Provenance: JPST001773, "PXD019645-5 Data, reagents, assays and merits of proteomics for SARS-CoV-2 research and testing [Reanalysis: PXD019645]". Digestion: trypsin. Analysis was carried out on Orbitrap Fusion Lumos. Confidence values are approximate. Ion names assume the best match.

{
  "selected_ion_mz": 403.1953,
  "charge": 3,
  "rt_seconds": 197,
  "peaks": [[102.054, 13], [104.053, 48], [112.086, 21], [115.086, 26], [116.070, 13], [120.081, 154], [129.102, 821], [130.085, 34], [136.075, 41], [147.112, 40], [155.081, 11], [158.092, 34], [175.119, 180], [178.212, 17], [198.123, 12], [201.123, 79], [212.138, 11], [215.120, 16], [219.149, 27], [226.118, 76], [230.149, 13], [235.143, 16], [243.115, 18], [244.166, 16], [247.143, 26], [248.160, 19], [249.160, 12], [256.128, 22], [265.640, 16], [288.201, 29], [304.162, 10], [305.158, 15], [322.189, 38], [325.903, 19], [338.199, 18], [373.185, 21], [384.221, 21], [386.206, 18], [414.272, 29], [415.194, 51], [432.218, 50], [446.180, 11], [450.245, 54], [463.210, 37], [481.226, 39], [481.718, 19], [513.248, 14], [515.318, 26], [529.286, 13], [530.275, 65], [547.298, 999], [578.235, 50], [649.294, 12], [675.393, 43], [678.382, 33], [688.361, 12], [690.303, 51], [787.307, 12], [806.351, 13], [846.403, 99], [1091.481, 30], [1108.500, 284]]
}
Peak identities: 102.054 = imm. E, 112.086 = imm. R-NH3, 120.081 = imm. F, 158.092 = y1-NH3, 175.119 = y1, 219.149 = a2, 247.143 = b2, 304.162 = y2, 415.194 = y3-NH3, 432.218 = y3, 690.303 = y5, 846.403 = y6, 1091.481 = y8-NH3, 1108.500 = y8
Sequence: VFDREEQER (confidence 99%)
Modifications: none
Formula: C50H78N16O19
Intensity explained: 25%
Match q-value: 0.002
Neutral mass: 1206.564 Da
Residues whose order the peaks leave open: none